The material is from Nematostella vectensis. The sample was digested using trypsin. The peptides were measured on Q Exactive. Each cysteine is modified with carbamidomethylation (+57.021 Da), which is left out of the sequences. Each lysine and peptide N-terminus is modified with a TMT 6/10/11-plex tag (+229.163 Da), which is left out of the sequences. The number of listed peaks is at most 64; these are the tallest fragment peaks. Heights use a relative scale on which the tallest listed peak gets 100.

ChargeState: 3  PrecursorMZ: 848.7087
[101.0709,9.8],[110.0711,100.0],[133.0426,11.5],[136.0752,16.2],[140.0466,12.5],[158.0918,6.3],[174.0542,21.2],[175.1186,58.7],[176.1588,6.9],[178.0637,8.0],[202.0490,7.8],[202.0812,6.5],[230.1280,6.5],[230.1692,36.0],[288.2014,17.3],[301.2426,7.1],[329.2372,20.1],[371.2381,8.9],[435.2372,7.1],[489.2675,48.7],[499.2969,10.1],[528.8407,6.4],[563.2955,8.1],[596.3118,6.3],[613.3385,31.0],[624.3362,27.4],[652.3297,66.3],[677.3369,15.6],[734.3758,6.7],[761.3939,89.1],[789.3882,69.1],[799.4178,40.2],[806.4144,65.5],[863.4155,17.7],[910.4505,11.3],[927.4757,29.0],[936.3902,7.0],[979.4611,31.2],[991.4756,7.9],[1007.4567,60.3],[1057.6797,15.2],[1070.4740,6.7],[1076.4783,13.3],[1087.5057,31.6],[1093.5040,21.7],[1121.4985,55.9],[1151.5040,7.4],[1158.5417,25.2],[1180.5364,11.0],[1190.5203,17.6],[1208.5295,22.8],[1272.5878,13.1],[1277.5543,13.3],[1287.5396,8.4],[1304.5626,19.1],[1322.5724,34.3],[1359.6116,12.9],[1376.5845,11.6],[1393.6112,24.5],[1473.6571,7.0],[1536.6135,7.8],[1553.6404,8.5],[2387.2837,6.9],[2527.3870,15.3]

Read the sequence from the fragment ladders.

The precursor, m/z 848.7087 with charge state 3+, has neutral mass 2543.104 Da.

y ladder, read from the C-terminal end, beginning with water plus a proton (19.018):
y1 175.1186: +156.1008 = R
y2 288.2014: +113.0828 = L/I
y3 435.2372: +147.0358 = M(+15.99)
y4 563.2955: +128.0583 = Q
y5 677.3369: +114.0414 = N
y6 863.4155: +186.0786 = W
y7 991.4756: +128.0601 = Q
y8 1151.5040: +160.0284 = C(+57.02)
Difference between MH+ and the last y ion: 1392.61 = unidentified residues

b series read N-terminus first; origin at a proton (1.007):
b1 329.2372: +328.2299 = V with the terminal +229.16
b2 489.2675: +160.0303 = C(+57.02)
b3 652.3297: +163.0622 = Y
b4 789.3882: +137.0585 = H
b? 1007.4567: +218.0685 = a gap, perhaps A + M(+15.99), or M + S
b? 1121.4985: +114.0418 = N
b? 1208.5295: +87.0310 = S
b? 1322.5724: +114.0429 = N
b? 1393.6112: +71.0388 = A
b? 1553.6404: +160.0292 = C(+57.02)

Sequence with mass gaps: VCYH<218.0685>NSNACQWNQM[+15.9949]LR. L is written for L/I.

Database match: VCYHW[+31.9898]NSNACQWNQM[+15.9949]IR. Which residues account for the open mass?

W[+31.9898] weighs 218.069, for the gap of 218.0685.
Peptide mass: 2543.110 Da (calculated).

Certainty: 0.90
Assignments:
  101.0709 imm. Q
  110.0711 imm. H
  133.0426 imm. C(cam)
  136.0752 imm. Y
  158.0918 y1-NH3
  175.1186 y1
  202.0812 internal NS
  230.1692 tag ion
  288.2014 y2
  301.2426 a1
  329.2372 b1
  371.2381 y3-CH4SO
  435.2372 y3
  489.2675 b2
  499.2969 y4-CH4SO
  563.2955 y4
  613.3385 y5-CH4SO
  624.3362 a3
  652.3297 b3
  677.3369 y5
  761.3939 a4
  789.3882 b4
  799.4178 y6-CH4SO
  863.4155 y6
  927.4757 y7-CH4SO
  979.4611 a5
  991.4756 y7
  1007.4567 b5
  1087.5057 y8-CH4SO
  1093.5040 a6
  1121.4985 b6
  1151.5040 y8
  1158.5417 y9-CH4SO
  1180.5364 a7
  1190.5203 b7-H2O
  1208.5295 b7
  1272.5878 y10-CH4SO
  1304.5626 b8-H2O
  1322.5724 b8
  1359.6116 y11-CH4SO
  1376.5845 b9-NH3
  1393.6112 b9
  1473.6571 y12-CH4SO
  1536.6135 b10-NH3
  1553.6404 b10